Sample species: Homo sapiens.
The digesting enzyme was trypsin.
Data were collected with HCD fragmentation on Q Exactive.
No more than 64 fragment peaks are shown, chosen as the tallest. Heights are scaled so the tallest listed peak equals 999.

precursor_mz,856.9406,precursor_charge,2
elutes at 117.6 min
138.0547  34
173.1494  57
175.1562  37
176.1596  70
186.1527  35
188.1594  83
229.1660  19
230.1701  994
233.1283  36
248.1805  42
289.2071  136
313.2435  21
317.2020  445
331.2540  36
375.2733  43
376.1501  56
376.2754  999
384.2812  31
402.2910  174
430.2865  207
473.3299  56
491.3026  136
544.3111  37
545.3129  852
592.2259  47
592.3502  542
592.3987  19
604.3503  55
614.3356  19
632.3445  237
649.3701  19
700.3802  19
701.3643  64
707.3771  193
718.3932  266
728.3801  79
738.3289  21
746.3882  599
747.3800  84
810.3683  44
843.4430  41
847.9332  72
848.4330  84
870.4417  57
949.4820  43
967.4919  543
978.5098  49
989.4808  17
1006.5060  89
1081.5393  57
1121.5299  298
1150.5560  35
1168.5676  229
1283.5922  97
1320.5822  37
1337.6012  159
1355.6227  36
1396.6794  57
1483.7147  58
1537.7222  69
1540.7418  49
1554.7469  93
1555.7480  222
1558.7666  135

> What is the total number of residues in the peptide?
A total of 11 residues.

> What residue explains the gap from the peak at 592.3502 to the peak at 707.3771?
A residue mass of 115.0269, that of aspartate (D), matches the observed gap of 115.0269.

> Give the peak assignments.
376.28 → y1
491.30 → y2
592.35 → y3
707.38 → y4
870.44 → y5
967.49 → y6
1081.54 → y7
1168.57 → y8
1283.59 → y9
1396.68 → y10
317.20 → b1
430.29 → b2
545.31 → b3
632.34 → b4
746.39 → b5
843.44 → b6
1006.51 → b7
1121.53 → b8
1337.60 → b10
949.48 → y6-H2O
1150.56 → y8-H2O
614.34 → b4-H2O
728.38 → b5-H2O
989.48 → b7-NH3
1320.58 → b10-NH3
289.21 → a1
402.29 → a2
604.35 → a4
718.39 → a5
978.51 → a7
847.93 → precursor-H2O++
848.43 → precursor-NH3++
376.15 → internal PYD
592.23 → internal PYDTD
230.17 → whole tag

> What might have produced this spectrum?
(+229.16)-SIDSNPYDTDK(+229.16), 99%

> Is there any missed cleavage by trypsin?
None.

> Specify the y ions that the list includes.
y1, y2, y3, y4, y5, y6, y7, y8, y9 and y10.

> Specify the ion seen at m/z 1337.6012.
The m/z 1337.6012 peak is b10, meaning the first 10 residues (SIDSNPYDTD), charge 1+.

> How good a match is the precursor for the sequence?
The theoretical value, m/z 856.9408, yields a relative error of -0.2 ppm.